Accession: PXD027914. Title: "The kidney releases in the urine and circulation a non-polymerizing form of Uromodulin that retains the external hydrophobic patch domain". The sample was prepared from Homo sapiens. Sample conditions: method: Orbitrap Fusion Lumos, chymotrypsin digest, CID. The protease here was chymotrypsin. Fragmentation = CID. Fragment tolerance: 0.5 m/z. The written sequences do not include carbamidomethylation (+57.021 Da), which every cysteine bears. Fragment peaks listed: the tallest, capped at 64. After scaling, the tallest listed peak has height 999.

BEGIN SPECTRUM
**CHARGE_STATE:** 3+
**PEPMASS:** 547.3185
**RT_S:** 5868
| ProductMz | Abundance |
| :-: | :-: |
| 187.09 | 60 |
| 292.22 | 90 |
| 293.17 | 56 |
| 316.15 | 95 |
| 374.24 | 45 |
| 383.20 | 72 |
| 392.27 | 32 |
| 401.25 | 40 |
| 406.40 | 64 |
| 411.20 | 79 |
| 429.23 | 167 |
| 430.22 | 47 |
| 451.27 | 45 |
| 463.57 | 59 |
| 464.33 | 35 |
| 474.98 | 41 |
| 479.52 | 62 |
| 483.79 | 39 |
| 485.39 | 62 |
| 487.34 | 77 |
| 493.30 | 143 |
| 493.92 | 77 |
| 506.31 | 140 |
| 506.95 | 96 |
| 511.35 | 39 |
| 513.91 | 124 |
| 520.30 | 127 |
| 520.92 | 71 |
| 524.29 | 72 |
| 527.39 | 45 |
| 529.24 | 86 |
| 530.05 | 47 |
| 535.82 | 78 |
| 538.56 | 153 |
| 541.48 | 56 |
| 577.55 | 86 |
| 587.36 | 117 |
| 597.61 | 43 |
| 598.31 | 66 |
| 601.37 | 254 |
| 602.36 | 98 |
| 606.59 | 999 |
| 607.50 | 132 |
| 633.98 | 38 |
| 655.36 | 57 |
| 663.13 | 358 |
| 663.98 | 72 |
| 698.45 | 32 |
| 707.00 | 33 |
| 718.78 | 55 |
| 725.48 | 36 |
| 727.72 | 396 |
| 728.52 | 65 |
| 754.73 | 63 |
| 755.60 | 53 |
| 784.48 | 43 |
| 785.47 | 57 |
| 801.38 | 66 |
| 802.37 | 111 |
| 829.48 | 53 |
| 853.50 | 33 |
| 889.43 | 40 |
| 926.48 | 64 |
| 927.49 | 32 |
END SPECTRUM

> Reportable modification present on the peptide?
No.

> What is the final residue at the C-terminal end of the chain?
Asparagine, written N.

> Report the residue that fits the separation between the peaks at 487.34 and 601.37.
The spacing comes out at 114.03. That corresponds to asparagine (N), residue mass 114.04.

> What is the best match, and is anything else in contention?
{"ADEIIIRDLNIKIN": "very high"}

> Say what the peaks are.
- 187.09: b2
- 316.15: b3
- 374.24: y3
- 411.20: b4-H2O
- 429.23: b4
- 430.22: b4 M+1
- 487.34: y4
- 493.30: y8++
- 520.30: b9++
- 577.55: b10++
- 601.37: y5
- 602.36: y5 M+1
- 606.59: y10++
- 633.98: b11++
- 655.36: b6
- 663.13: y11++
- 727.72: y12++
- 829.48: y7
- 926.48: b8
- 927.49: b8 M+1

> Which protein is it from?
Uromodulin (UMOD, P07911), residues 409 to 422.

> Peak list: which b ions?
b2, b3, b4, b6, b8, b9, b10 and b11.